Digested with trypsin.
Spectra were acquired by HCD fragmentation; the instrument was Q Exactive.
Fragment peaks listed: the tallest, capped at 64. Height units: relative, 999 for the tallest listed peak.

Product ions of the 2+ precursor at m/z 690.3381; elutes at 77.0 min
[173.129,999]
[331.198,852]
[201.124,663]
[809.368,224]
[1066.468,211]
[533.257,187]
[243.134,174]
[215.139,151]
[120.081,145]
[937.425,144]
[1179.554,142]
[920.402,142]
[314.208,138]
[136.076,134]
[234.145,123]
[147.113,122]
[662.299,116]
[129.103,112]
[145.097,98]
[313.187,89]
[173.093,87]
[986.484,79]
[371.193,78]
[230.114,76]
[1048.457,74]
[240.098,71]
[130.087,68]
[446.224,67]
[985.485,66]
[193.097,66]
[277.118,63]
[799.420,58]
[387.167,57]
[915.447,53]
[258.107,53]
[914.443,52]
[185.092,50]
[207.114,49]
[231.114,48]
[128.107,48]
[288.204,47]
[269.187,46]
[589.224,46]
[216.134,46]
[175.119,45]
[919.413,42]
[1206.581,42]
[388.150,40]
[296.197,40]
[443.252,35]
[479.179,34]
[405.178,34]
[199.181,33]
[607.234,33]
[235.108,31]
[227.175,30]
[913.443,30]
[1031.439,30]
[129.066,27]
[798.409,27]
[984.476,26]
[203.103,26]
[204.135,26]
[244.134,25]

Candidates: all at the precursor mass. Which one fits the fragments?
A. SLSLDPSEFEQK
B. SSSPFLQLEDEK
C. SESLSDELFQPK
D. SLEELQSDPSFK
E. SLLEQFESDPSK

E (SLLEQFESDPSK).

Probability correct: 99%
What each peak is: [(120.08, "imm. F"), (129.10, "y1-H2O"), (130.09, "y1-NH3"), (147.11, "y1"), (173.13, "a2"), (185.09, "PS internal"), (199.18, "LL-CO internal"), (201.12, "b2"), (215.14, "LE-CO internal"), (216.13, "y2-H2O"), (227.18, "LL internal"), (230.11, "EQ-CO internal"), (234.15, "y2"), (240.10, "EQ-H2O internal"), (243.13, "LE internal"), (258.11, "EQ internal"), (277.12, "FE internal"), (296.20, "b3-H2O"), (313.19, "y3-H2O"), (314.21, "b3"), (331.20, "y3"), (371.19, "LEQ internal"), (387.17, "EQF-H2O internal"), (405.18, "EQF internal"), (443.25, "b4"), (446.22, "y4"), (479.18, "FESD internal"), (533.26, "y5"), (662.30, "y6"), (809.37, "y7"), (919.41, "y8-H2O"), (920.40, "y8-NH3"), (937.43, "y8"), (1048.46, "y9-H2O"), (1066.47, "y9"), (1179.55, "y10")]